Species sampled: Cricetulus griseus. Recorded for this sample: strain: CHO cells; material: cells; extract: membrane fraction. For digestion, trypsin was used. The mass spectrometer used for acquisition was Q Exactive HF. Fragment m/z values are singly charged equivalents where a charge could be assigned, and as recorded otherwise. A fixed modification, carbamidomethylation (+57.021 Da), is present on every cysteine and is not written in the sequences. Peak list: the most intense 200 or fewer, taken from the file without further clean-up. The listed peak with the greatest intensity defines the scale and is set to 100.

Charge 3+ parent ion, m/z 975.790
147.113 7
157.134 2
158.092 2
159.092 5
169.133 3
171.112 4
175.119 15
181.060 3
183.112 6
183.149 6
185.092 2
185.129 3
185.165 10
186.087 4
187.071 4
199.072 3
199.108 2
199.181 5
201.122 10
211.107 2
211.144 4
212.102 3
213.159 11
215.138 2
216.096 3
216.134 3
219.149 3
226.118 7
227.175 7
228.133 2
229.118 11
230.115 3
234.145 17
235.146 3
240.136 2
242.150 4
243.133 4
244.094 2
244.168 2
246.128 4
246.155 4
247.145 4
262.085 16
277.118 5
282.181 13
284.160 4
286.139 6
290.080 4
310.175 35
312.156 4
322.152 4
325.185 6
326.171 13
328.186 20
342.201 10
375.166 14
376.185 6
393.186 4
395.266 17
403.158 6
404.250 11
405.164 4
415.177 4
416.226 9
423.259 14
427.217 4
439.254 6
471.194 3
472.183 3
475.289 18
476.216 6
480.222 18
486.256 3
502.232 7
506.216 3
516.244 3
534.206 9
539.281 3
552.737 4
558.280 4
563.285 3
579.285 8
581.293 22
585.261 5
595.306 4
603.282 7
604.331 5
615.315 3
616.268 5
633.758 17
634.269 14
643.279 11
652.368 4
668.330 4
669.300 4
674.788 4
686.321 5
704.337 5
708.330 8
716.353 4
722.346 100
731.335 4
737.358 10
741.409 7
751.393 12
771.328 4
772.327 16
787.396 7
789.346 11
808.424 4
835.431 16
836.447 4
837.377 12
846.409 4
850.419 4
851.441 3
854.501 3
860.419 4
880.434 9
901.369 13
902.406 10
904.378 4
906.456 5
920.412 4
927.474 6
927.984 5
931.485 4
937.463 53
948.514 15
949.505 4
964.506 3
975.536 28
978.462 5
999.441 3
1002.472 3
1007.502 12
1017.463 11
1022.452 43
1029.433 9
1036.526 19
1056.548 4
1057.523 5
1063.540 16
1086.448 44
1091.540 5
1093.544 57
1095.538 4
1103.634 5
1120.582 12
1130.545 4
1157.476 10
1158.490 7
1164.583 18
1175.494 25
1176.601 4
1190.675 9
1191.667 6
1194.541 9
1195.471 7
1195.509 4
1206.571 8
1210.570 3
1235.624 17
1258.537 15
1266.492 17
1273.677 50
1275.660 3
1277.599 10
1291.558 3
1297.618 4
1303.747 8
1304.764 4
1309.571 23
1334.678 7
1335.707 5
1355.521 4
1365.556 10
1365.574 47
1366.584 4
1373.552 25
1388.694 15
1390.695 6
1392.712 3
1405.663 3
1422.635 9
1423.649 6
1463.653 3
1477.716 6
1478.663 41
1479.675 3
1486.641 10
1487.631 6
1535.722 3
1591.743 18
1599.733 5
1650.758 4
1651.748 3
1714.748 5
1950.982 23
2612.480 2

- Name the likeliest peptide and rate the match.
  (pyro)-QVVIDGETCLLDILDTAGQEEYSAM(ox)R, 99%

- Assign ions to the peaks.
  y1-NH3 158.09, y1 175.12, a2 183.11, b2 211.11, a3 282.18, b3 310.18, y2 322.15, y3 393.19, a4 395.27, y4-CH4SO 416.23, b4 423.26, y4 480.22, y8-H2O++ 506.22, y5-CH4SO 579.29, b6 595.31, y5 643.28, y6-CH4SO 708.33, y6 772.33, y7-CH4SO 837.38, y7 901.37, y9-CH4SO 1022.45, y8 1029.43, y9 1086.45, y10 1157.48, y21++ 1194.54, y11 1258.54, b12-NH3 1309.57, y12 1373.55, y13 1486.64, y14-CH4SO 1535.72, y14 1599.73, b15-NH3 1650.76, b15-NH3 iso1 1651.75, y15 1714.75

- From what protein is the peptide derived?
  Cold shock domain-containing protein E1 (I79_013072, G3HQH1), residues 305 to 330 (not unique: other genes encoding it, 15).